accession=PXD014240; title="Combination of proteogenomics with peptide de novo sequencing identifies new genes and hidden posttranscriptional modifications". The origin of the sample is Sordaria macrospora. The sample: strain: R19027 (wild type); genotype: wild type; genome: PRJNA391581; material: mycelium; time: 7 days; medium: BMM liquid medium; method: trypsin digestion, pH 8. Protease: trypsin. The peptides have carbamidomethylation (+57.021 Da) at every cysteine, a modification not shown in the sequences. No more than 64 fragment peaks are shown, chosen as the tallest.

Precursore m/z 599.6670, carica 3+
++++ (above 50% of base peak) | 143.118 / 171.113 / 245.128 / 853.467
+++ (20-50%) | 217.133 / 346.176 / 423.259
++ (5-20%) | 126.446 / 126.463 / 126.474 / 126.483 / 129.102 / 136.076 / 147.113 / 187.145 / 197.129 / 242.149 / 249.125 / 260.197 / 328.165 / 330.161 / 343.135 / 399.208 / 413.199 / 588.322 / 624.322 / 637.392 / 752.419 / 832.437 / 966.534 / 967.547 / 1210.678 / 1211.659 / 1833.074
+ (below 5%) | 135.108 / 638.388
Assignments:
m/z 147.11: y1+
m/z 260.20: y2+
m/z 423.26: y3+
m/z 637.39: y5+
m/z 752.42: y6+
m/z 853.47: y7+
m/z 1210.68: y10+
m/z 171.11: b2+
m/z 242.15: b3+
m/z 129.10: y1-H2O+
m/z 143.12: a2+
m/z 217.13: int PF-CO
m/z 245.13: int PF
m/z 249.13: int FT
m/z 328.17: int PFT-H2O
m/z 346.18: int PFT
m/z 136.08: imm(Y)
Ranked matches:
* GLAPFTPFLTDTIYLK: very high
Formula: C88H133N17O23 | Calculated monoisotopic mass: 1795.9760 Da | Precursor mass error: +1.7 ppm | Matched intensity: 79% | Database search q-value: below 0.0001 | Organism: Sordaria macrospora